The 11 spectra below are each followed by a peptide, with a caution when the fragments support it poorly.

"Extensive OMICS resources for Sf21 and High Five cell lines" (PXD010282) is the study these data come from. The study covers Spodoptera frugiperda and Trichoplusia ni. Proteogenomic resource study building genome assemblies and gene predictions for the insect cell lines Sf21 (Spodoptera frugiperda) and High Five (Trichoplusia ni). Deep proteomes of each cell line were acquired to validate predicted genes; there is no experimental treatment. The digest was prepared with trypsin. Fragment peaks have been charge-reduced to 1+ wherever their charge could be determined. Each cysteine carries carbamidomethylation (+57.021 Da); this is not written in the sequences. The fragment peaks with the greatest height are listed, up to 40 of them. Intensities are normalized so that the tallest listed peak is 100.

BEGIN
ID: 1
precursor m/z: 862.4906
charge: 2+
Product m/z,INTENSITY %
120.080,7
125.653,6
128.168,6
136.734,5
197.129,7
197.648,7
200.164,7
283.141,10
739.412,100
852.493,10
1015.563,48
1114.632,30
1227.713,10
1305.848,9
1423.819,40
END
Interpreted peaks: y7 = 739.412, y8 = 852.493, y9 = 1015.563, y10 = 1114.632, y11 = 1227.713, y13 = 1423.819, b4-H2O = 283.141, internal PV = 197.129
Candidates, best first: {"GATAPVLVYIPPGAELR": "90%"}
Taxon: Trichoplusia ni; Precursor neutral mass: 1722.967 Da

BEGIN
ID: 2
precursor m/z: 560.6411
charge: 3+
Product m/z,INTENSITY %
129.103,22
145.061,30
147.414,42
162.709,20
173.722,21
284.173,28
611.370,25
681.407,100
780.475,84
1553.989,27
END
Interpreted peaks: y2 = 284.173, y7 = 681.407, y8 = 780.475, b2 = 145.061, y1-H2O = 129.103
Candidates, best first: {"SGAAQGLSEVVAGLGVHK": "60%", "something else": "40%"}
Precursor neutral mass: 1678.901 Da

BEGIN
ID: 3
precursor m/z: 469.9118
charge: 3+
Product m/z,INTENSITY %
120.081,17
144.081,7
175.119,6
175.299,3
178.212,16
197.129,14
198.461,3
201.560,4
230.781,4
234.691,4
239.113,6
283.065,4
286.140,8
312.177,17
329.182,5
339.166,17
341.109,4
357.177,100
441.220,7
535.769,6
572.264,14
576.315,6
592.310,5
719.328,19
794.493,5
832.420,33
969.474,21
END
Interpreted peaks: y1 = 175.119, y2 = 312.177, y3 = 441.220, y4 = 572.264, y5 = 719.328, y6 = 832.420, y7 = 969.474, y8 2+ = 535.769, y9 2+ = 592.310, b5 = 576.315, a2 = 197.129, internal TH = 239.113, Imm-F = 120.081
Candidates, best first: {"(pyro)-QLLTHLFMEHR": "99%"}
Taxon: Trichoplusia ni; Precursor neutral mass: 1406.714 Da

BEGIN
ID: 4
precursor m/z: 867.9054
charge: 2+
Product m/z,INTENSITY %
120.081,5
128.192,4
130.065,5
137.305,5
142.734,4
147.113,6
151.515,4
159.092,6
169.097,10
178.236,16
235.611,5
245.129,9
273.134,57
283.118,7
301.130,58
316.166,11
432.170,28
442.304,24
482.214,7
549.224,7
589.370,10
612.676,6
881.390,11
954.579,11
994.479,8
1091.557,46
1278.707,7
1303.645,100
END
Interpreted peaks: y1 = 147.113, y9 = 1091.557, y11 = 1303.645, b2 = 301.130, b3 = 432.170, b2-H2O = 283.118, a2 = 273.134, internal PA = 169.097, Imm-W = 159.092
Candidates, best first: {"NWMPDPAELEELYK": "90%"}
Taxon: Trichoplusia ni; Precursor neutral mass: 1733.796 Da

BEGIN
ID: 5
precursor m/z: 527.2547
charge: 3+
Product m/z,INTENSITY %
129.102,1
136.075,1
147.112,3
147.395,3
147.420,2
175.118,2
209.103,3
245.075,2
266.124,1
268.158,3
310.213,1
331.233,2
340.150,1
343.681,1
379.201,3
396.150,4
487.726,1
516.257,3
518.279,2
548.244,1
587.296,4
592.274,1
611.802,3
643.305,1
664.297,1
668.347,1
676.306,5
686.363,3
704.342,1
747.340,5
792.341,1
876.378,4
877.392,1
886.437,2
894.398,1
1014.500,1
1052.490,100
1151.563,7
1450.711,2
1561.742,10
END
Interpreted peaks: y1 = 147.112, y3 = 379.201, y4 = 516.257, y5 = 587.296, y6 = 686.363, y6 2+ = 343.681, y8 = 886.437, y9 = 1014.500, y10 = 1151.563, y11 2+ = 611.802, y12 2+ = 668.347, y13 = 1450.711, b2 = 245.075, b8 = 894.398, y1-H2O = 129.102, b3-H2O = 340.150, b5-H2O = 548.244, b6-H2O = 676.306, b7-H2O = 747.340, b8-H2O = 876.378, b11-H2O 2+ = 592.274
Candidates, best first: {"EDLAHQAEVAHTMK": "99%"}
Precursor neutral mass: 1578.742 Da

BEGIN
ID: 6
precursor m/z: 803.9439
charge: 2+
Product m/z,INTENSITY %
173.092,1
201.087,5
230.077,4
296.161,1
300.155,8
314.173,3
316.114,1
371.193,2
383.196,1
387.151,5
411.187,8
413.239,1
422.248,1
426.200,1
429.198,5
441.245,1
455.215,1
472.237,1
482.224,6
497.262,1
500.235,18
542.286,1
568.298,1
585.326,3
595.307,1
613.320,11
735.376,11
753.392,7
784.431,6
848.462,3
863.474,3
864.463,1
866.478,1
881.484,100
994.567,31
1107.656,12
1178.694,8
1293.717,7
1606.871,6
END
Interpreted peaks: y7 = 881.484, y7 2+ = 441.245, y8 = 994.567, y11 = 1293.717, y7-NH3 = 864.463, internal GIE = 300.155
Candidates, best first: {"GQKGIELVHNAWVR": "85%", "something else": "15%"}
Taxon: Trichoplusia ni; Precursor neutral mass: 1605.873 Da

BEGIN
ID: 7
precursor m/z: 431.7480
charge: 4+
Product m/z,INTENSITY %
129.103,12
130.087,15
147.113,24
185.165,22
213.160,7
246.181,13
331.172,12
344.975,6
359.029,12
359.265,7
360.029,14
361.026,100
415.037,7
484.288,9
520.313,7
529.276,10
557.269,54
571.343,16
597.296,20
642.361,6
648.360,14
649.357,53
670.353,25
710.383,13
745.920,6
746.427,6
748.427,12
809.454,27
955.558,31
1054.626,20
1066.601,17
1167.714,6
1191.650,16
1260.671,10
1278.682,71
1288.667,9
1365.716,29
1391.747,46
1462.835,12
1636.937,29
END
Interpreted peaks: y1 = 147.113, y2 = 246.181, y3 = 359.265, y5 = 571.343, y8 = 955.558, y9 = 1054.626, y10 = 1167.714, y14 = 1636.937, b3 = 331.172, b5 = 557.269, b6 = 670.353, b12 = 1365.716, y1-H2O = 129.103, y1-NH3 = 130.087, a5 = 529.276, a6 = 642.361, internal VIRD = 484.288
Candidates, best first: {"SSRPELVIRDPDIVK": "99%"}
Taxon: Trichoplusia ni; Precursor neutral mass: 1722.963 Da

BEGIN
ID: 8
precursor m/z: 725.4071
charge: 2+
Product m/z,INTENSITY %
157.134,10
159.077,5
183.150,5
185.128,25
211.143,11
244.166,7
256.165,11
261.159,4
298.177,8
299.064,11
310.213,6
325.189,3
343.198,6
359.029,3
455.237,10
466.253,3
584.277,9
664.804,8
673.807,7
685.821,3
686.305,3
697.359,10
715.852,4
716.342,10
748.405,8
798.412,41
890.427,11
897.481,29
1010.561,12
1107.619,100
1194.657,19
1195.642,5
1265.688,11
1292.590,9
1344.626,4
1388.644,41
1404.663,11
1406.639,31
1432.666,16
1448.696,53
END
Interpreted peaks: y2 = 261.159, y4 = 455.237, y5 = 584.277, y6 = 697.359, y7 = 798.412, y8 = 897.481, y9 = 1010.561, y10 = 1107.619, y11 = 1194.657, y12 = 1265.688, b2 = 185.128, b3 = 256.165, b4 = 343.198, b4-H2O = 325.189, a2 = 157.134, internal AS = 159.077, internal PL-CO = 183.150, internal PL = 211.143, internal SPL = 298.177, internal PLV = 310.213
Candidates, best first: {"LAASPLVTLEGHNK": "99%"}
Taxon: Trichoplusia ni; Precursor neutral mass: 1448.800 Da

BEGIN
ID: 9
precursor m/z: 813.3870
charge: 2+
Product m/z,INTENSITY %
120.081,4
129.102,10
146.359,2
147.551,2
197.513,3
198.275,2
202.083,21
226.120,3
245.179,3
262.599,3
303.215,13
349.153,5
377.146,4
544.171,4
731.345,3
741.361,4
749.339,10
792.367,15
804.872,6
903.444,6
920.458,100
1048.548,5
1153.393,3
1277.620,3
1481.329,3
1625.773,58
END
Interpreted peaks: y2 = 303.215, y7 = 920.458, y8 = 1048.548, y10 = 1277.620, b2 = 202.083, b3 = 349.153, y1-H2O = 129.102, y7-NH3 = 903.444, precursor-NH3 2+ = 804.872, precursor = 1625.773, internal PQ = 226.120, internal FND = 377.146, Imm-F = 120.081
Candidates, best first: {"SNFNDKPQYNDRK": "90%"}
Taxon: Trichoplusia ni; Precursor neutral mass: 1624.759 Da

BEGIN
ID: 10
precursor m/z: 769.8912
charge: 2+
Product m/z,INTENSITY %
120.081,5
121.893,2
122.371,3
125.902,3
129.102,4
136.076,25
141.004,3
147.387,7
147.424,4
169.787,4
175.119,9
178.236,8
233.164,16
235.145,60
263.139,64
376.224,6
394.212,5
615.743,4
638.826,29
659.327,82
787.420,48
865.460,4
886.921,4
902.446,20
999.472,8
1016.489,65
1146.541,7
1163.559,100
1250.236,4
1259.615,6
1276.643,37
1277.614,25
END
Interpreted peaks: y1 = 175.119, y5 = 659.327, y6 = 787.420, y6 2+ = 394.212, y7 = 902.446, y8 = 1016.489, y9 = 1163.559, y10 = 1276.643, y10 2+ = 638.826, b2 = 263.139, b3 = 376.224, y8-NH3 = 999.472, y9-NH3 = 1146.541, y10-NH3 = 1259.615, a2 = 235.145, Imm-F = 120.081, Imm-Y = 136.076
Candidates, best first: {"YVLFNDKPNSWR": "65%", "YVIFNDKPNSWR": "30%"}
The I/L forms fit the peaks equally well.
Precursor neutral mass: 1537.768 Da

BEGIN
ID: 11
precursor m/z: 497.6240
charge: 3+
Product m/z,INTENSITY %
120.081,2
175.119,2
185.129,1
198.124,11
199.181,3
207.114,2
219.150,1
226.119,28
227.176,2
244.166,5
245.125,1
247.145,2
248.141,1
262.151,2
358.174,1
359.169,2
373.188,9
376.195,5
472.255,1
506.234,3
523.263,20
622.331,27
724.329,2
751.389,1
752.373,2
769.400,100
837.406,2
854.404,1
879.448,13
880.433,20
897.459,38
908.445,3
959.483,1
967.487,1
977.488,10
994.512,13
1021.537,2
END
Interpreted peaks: y2 = 244.166, y7 = 854.404, y8 = 967.487, b2 = 227.176, a2 = 199.181
Candidates, best first: {"ILIALLETHQDPK": "90%"}
Taxon: Trichoplusia ni; Precursor neutral mass: 1489.850 Da